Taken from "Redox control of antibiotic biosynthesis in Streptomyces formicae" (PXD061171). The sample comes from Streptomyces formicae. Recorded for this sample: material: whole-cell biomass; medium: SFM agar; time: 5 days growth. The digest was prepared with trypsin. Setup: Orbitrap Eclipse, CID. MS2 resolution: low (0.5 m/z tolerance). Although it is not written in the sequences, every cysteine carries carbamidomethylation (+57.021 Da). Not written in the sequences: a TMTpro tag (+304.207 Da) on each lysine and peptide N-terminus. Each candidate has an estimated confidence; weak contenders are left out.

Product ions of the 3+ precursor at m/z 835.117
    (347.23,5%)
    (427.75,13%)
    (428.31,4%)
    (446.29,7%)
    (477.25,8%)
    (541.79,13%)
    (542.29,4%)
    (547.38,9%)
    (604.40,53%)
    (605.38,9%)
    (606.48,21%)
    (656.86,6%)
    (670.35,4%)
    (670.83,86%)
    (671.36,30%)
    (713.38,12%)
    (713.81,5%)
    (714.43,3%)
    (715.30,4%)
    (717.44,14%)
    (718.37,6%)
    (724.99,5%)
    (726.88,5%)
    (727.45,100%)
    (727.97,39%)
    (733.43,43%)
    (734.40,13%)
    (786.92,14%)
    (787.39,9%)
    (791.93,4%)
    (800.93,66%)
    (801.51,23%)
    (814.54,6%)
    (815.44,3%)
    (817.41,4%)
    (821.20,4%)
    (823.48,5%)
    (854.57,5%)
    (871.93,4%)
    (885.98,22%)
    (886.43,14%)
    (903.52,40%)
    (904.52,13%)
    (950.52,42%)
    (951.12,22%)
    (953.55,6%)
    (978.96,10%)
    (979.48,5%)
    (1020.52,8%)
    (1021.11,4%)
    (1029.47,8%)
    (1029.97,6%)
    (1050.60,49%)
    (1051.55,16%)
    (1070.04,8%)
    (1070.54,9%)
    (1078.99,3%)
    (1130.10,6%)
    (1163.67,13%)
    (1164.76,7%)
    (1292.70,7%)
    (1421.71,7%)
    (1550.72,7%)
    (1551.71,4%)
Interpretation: LALDHVEEELFAVEGTVTAR, probability 0.99
Elemental formula: C105[13C]7H180N26[15N]2O36 | Intensity explained: 75% | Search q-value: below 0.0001 | Protein: N-acetylglucosamine-6P-responsive transcriptional repressor NagC, ROK family (KY5_0415, A0A291Q1N2) | Residues: 365-384 | Organism: Streptomyces formicae | Observed mass: 2502.329 Da
Fragment matches: 347.23: y3+, 446.29: y4+, 547.38: y5+, 604.40: y6+, 733.43: y7+, 903.52: y9+, 1050.60: y10+, 1163.67: y11+, 1292.70: y12+, 1421.71: y13+, 1550.72: y14+, 717.44: b4+, 854.57: b5+, 427.75: b5++, 953.55: b6+, 477.25: b6++, 541.79: b7++, 606.48: b8++, 670.83: b9++, 727.45: b10++, 800.93: b11++, 885.98: b13++, 950.52: b14++, 978.96: b15++, 1029.47: b16++, 1130.10: b18++, 814.54: y8-H2O+, 791.93: b11-H2O++, 1020.52: b16-H2O++, 1070.04: b17-H2O++, 605.38: y6+ iso1, 718.37: b4+ iso1, 734.40: y7+ iso1, 904.52: y9+ iso1, 1051.55: y10+ iso1, 1164.76: y11+ iso1, 1551.71: y14+ iso1